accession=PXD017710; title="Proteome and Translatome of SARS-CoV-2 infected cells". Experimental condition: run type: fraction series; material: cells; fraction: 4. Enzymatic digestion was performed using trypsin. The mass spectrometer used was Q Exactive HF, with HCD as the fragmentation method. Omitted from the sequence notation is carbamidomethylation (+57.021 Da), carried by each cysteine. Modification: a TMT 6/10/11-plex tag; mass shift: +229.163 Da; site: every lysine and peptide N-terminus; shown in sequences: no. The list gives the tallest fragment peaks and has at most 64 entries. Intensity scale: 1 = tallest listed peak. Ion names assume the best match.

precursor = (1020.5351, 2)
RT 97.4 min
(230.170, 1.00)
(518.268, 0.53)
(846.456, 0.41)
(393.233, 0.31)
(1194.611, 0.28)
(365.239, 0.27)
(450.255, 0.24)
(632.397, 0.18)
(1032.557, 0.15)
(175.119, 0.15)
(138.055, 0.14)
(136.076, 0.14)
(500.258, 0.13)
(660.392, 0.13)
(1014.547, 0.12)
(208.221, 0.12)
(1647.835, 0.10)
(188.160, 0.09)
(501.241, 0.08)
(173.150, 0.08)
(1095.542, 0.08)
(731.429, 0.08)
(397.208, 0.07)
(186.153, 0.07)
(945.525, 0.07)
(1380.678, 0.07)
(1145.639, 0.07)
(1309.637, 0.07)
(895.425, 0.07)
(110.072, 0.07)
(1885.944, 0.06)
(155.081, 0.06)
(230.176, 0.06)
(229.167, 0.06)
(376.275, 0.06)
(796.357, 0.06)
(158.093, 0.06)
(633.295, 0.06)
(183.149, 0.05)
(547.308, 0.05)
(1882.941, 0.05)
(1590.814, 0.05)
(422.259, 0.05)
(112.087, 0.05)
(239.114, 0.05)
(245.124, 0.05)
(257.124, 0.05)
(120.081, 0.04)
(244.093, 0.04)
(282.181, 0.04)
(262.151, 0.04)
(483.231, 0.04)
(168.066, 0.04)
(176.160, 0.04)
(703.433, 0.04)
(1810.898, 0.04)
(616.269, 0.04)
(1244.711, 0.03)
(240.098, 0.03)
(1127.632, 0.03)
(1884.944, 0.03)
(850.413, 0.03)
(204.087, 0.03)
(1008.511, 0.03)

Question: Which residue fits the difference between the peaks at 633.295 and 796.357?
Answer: Gap of 163.062 observed, consistent with residue mass 163.063 for tyrosine (Y).

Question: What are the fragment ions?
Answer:
112.09: R-NH3 immonium
136.08: Y immonium
155.08: int. GP
158.09: y1-NH3
175.12: y1
230.17: cleaved tag
244.09: int. DQ
245.12: y2-NH3
257.12: int. QQ
262.15: y2
282.18: int. PIA
365.24: a1
393.23: b1
397.21: int. PIAD
422.26: a2
450.26: b2
500.26: y4-H2O
501.24: y4-NH3
518.27: y4
547.31: b3
616.27: y5-NH3
632.40: a4
633.30: y5
660.39: b4
703.43: a5
731.43: b5
796.36: y6
846.46: b6
895.43: y7
945.53: b7
1008.51: y8
1014.55: b8-H2O
1032.56: b8
1095.54: y9
1127.63: b9-H2O
1145.64: b9
1194.61: y10
1244.71: b10
1309.64: y11
1380.68: y12
1590.81: y14
1647.84: y15

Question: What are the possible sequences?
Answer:
1. YGPIADVSIVYDQQSR, probability 0.99

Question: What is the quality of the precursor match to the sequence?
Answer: The theoretical value, m/z 1020.5336, yields a relative error of +1.5 ppm.

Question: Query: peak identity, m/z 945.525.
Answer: The ion b7 gives the peak at m/z 945.525; it corresponds to the first 7 residues (YGPIADV), charge 1+.

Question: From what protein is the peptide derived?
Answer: Transformer-2 protein homolog beta (TRA2B, P62995), residues 141 to 156.